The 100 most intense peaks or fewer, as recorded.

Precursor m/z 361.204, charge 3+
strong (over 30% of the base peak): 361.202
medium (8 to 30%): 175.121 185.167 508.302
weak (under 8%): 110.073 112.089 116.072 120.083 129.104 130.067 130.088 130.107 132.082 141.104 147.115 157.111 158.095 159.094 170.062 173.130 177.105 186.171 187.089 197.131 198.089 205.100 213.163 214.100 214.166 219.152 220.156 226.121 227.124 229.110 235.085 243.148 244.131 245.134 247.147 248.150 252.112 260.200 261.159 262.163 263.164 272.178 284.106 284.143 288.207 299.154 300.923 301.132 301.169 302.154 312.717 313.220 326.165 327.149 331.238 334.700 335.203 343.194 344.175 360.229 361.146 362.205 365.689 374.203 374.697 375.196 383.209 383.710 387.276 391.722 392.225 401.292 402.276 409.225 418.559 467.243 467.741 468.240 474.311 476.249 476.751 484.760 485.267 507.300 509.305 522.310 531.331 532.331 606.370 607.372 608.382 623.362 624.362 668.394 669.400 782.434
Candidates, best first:
#1 LWNHGSVIR (90%)
Modifications: none
Molecular formula: C49H76N16O12
Monoisotopic mass: 1080.5829 Da
Share of listed intensity explained: 18%
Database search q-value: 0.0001
Measured neutral mass: 1080.590 Da
Order not shown by the fragments: none
Matched peaks:
imm. H: 110.073
imm. R-NH3: 112.089
y1-H2O: 157.111
y1-NH3: 158.095
imm. W: 159.094
y1: 175.121
int(GSV-H2O): 226.121
int(GSV-H2O) isotope: 227.124
int(GSV): 244.131
a2: 272.178
y2: 288.207
y6 2+: 334.700
y6 2+ isotope: 335.203
y7-NH3 2+: 383.209
y7-NH3 2+ isotope: 383.710
y3: 387.276
y7 2+: 391.722
y7 2+ isotope: 392.225
y4: 474.311
y8-NH3 2+: 476.249
y8-NH3 2+ isotope: 476.751
y8 2+: 484.760
y8 2+ isotope: 485.267
y5: 531.331
y5 isotope: 532.331
y6: 668.394
y6 isotope: 669.400
y7: 782.434

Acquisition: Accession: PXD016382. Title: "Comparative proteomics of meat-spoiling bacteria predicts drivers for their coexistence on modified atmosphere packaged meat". Conditions of this sample: material: bacterial cells; medium: meat simulation medium; time: exponential growth phase. The peptides result from digestion with trypsin. The measurements used Q Exactive HF-X as the mass spectrometer and HCD for fragmentation.